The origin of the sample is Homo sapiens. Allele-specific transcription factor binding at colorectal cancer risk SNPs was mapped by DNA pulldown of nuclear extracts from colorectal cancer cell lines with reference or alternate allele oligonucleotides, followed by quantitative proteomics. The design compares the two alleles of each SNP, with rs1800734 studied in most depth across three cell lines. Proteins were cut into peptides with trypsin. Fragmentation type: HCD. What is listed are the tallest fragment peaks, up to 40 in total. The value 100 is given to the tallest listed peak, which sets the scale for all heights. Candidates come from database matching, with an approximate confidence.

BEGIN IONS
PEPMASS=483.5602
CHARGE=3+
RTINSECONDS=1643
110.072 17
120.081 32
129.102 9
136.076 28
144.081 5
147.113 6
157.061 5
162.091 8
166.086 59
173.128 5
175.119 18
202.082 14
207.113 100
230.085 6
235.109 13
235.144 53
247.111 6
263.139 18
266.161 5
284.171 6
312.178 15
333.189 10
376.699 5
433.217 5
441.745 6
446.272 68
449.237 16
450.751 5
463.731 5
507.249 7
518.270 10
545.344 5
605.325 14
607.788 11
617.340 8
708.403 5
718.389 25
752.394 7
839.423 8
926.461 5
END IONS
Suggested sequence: SFSNSSSFGVHHR
Confidence in the match: 0.99
PTMs: none
Calculated mass: 1447.6593 Da
Explained intensity: 44%
Bonds covered: 9 of 12
Protein: Zinc finger protein 691 (ZNF691, Q5VV52)
Protein positions: 235-247
Organism: Homo sapiens
Observed mass: 1447.659 Da
Order not fixed by the main ion series: S1-F2, S3-N4, G9-V10
Peak assignments: imm H (110.07), imm F (120.08), y1 (175.12), int. SN (202.08), a2 (207.11), b2 (235.11), y2 (312.18), y6++ (376.70), y3 (449.24), y8++ (463.73), y9++ (507.25), y5 (605.33), y11++ (607.79), y6 (752.39), y7 (839.42), y8 (926.46)